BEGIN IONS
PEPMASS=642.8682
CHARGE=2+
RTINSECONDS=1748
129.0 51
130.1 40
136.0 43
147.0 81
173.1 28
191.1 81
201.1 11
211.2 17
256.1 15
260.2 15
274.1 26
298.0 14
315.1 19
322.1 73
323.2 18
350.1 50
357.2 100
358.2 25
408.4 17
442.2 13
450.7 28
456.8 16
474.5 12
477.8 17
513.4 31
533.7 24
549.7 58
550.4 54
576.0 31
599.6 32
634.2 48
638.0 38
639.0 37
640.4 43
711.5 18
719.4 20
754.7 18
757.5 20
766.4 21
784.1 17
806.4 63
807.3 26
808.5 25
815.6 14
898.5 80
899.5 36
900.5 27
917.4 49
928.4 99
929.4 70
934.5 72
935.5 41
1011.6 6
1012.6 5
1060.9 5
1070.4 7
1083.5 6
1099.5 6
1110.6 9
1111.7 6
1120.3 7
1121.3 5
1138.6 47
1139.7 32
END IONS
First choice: ADSIGSGRAIPIK [0.99]
Molecular formula: C55H97N17O18
Theoretical neutral mass: 1283.7197 Da
Error: +1.6 ppm
Intensity explained: 41%
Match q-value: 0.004
Stretches of unproven order: A1-D2, G5-A9
Explained peaks: y1-H2O = 129.0; y1 = 147.0; b3-H2O = 256.1; y2 = 260.2; b3 = 274.1; y3 = 357.2; y3 isotope = 358.2; b9++ = 408.4; b11++ = 513.4; y11++ = 549.7; p-H2O++ = 634.2; y9 = 898.5; y9 isotope = 899.5; b10 = 928.4; b10 isotope = 929.4; y10 = 1011.6; b12 = 1138.6; b12 isotope = 1139.7

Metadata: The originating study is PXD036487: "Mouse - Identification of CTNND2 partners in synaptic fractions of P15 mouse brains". This one is from Mus musculus. The study seeks binding partners of the synaptic protein CTNND2 (delta-catenin) in developing synapses. Synaptic membrane fractions from postnatal day 15 mouse brains were immunoprecipitated with an anti-CTNND2 antibody or control rabbit IgG, and the bound proteins were identified by LC-MS/MS. Sample conditions: strain: Swiss; material: brain synaptic membrane fraction; time: postnatal day 15. enzyme=trypsin. Tandem mass spectra were obtained on Orbitrap Fusion by means of HCD fragmentation. Low-resolution MS/MS; allow 0.5 m/z on fragment masses.